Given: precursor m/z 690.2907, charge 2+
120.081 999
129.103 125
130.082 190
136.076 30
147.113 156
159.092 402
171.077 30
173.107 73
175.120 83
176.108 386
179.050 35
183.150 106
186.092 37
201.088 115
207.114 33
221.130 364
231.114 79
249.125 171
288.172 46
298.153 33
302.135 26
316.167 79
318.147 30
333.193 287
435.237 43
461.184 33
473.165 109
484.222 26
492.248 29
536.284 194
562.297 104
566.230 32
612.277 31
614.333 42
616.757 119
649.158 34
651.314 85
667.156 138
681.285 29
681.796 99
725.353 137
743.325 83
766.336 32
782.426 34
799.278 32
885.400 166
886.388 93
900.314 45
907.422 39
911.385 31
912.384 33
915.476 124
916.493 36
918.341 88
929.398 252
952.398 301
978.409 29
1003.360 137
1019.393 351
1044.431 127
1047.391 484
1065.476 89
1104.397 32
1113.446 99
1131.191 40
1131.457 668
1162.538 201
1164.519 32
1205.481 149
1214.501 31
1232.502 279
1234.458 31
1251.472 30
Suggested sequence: FTSDWMQEWK and a sodium ion in place of a proton (+21.982 Da), position not fixed by the fragments
Est. probability: 90%
Next best: none
Protein match: Ketol-acid reductoisomerase (NADP(+)) (ilvC, Q57CC7)
Peak labels:
  147.11 y1+
  333.19 y2+
  484.22 y3+
  612.28 y4+
  743.33 y5+
  929.40 y6+
  1044.43 y7+
  1131.46 y8+
  566.23 y8++
  1232.50 y9+
  616.76 y9++
  249.13 b2+
  1047.39 b8+
  129.10 y1-H2O+
  316.17 y2-NH3+
  911.39 y6-H2O+
  912.38 y6-NH3+
  1113.45 y8-H2O+
  1214.50 y9-H2O+
  231.11 b2-H2O+
  318.15 b3-H2O+
  221.13 a2+
  1019.39 a8+
  681.29 p-H2O++
  120.08 immonium F
  159.09 immonium W

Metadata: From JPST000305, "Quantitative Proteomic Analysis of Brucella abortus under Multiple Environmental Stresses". The origin of the sample is Brucella abortus. Peptides were generated by digestion with trypsin. Data were collected on Q Exactive.